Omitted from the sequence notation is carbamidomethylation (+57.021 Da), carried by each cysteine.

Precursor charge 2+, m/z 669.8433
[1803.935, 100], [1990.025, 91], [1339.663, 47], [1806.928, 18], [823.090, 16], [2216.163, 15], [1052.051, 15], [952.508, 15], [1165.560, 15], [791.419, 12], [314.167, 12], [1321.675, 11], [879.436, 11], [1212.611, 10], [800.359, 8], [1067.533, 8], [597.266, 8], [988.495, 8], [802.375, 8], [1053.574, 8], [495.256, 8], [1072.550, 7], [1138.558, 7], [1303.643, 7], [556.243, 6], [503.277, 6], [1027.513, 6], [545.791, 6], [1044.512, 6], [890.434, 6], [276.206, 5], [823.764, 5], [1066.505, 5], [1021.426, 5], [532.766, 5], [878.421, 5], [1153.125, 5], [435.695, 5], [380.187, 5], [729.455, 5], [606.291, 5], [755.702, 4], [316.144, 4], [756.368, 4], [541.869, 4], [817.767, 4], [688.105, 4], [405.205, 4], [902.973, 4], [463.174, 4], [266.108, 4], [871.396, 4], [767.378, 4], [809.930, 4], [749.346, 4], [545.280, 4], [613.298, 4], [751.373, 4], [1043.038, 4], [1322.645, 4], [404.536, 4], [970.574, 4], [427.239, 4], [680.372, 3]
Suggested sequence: LSAPVAPFFM[+15.9949]DK [0.90]
PTMs: oxidation on M10; Molecular formula: C63H95N13O17S; Bonds covered: 6 of 11; Source protein: Isoleucine--tRNA ligase (ileS, A0A1M5S454); Taxon: Flavobacterium johnsoniae; Order not fixed by the main ion series: P4-V5, P7-F8, F9-K12
Peak labels: 556.24 is y4; 613.30 is y11^2; 800.36 is y6; 871.40 is y7; 1067.53 is y9; 1138.56 is y10

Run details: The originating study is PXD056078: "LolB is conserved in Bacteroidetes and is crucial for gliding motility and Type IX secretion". The sample derives from Flavobacterium johnsoniae. Digestion enzyme: trypsin. Data were collected on timsTOF Pro.